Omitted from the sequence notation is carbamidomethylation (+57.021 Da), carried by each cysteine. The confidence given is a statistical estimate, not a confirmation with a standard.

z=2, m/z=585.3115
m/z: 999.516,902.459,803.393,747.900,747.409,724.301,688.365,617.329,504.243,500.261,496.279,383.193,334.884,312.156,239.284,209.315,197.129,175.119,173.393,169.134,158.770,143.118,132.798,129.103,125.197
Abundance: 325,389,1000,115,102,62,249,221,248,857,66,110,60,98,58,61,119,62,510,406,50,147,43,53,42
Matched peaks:
* 175.12 = y1 +R
* 504.24 = y4 +AEE
* 617.33 = y5 +L
* 688.37 = y6 +A
* 803.39 = y7 +D
* 902.46 = y8 +V
* 999.52 = y9 +P
* 500.26 = y9++
* 143.12 = a2
* 169.13 = internal-PV-CO
* 197.13 = internal-PV
* 312.16 = internal-PVD
* 383.19 = internal-PVDA
* 496.28 = internal-PVDAL
Proposed sequence: GLPVDALAEER
Match probability: 99%
Runners-up: none in contention
Calculated monoisotopic mass: 1168.6088 Da
Share of listed intensity explained: 79%
Backbone bonds with an ion: 7 of 10
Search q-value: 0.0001
Protein: DNA 3'-5' helicase (uvrD2, A0A0D8FR84)
Protein positions: 485-495

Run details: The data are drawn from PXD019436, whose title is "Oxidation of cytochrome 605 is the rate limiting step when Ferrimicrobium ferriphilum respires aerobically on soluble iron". The sample was sourced from Ferrimicrobium acidiphilum DSM 19497. Cells lysed in 1% SDS with sonication, reduced with TCEP, alkylated with iodoacetamide, chloroform-methanol precipitated, trypsin digested, SepPak cleaned, basic reverse phase fractionated into 12 fractions; nano C18 LC on Orbitrap Fusion, DDA HCD. The sample: run type: fraction series; strain: DSM 19497; material: cells; fraction: basic reverse phase fraction 05. The sample was digested using trypsin. Fragmentation by HCD; spectra measured on Orbitrap Fusion.